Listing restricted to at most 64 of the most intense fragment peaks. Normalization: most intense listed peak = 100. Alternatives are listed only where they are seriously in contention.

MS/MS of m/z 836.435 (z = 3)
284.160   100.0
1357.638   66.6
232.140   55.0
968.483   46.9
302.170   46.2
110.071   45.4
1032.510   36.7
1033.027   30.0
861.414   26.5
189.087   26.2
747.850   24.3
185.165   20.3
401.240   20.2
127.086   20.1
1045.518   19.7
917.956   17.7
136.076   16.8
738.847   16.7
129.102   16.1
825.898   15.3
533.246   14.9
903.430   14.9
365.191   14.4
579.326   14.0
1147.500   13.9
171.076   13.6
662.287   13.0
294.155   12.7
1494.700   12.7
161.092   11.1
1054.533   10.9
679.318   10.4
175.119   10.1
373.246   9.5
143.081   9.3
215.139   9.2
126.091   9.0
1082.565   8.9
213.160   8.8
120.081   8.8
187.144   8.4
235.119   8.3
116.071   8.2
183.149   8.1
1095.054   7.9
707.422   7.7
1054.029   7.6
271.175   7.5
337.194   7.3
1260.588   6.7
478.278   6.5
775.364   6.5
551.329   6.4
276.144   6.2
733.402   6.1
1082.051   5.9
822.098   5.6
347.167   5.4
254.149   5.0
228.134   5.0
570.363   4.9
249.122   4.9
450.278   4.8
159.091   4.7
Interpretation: STLVK[+43.0058]TIAGVHPIDEGAIEWDGR, probable, 90%
Formula: C110H175N31O36; Theoretical neutral mass: 2506.2816 Da; Share of listed intensity explained: 76%; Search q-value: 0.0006; Protein: Probable ABC-transport system ATP binding protein (SCO6010, O50504); Measured neutral mass: 2506.283 Da; Residues whose order the peaks leave open: S1-T2, G9-V10, D14-E15, G16-I18
Labelled peaks: H immonium at 110.071, W immonium at 159.091, a2 at 161.092, b2-H2O at 171.076, y1 at 175.119, internal LV-CO at 185.165, internal TL-CO at 187.144, b2 at 189.087, internal LV at 213.160, internal TL at 215.139, internal AGV at 228.134, y2 at 232.140, internal HP at 235.119, internal VK[+43.0058] at 271.175, b3-H2O at 284.160, internal GVH at 294.155, b3 at 302.170, b6²⁺ at 337.194, y3 at 347.167, internal AGVH at 365.191, a4 at 373.246, b4 at 401.240, y4 at 533.246, y5 at 662.287, y12²⁺ at 679.318, y13-H2O²⁺ at 738.847, y13²⁺ at 747.850, y15²⁺ at 825.898, y16²⁺ at 861.414, y8 at 903.430, y17²⁺ at 917.956, y18²⁺ at 968.483, y19-NH3²⁺ at 1045.518, y19²⁺ at 1054.029, y19²⁺ M+1 at 1054.533, y20-NH3²⁺ at 1095.054, y10 at 1147.500, y11 at 1260.588, y12 at 1357.638, y13 at 1494.700

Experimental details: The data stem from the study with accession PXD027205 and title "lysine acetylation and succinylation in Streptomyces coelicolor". The sample material stems from Streptomyces coelicolor. Experimental condition: strain: M145; material: mycelium cells; medium: TSB with 50 mM glucose; time: log phase, 2 days. Digestion of the proteins employed trypsin. Note that the data were acquired on Q Exactive HF-X with HCD fragmentation.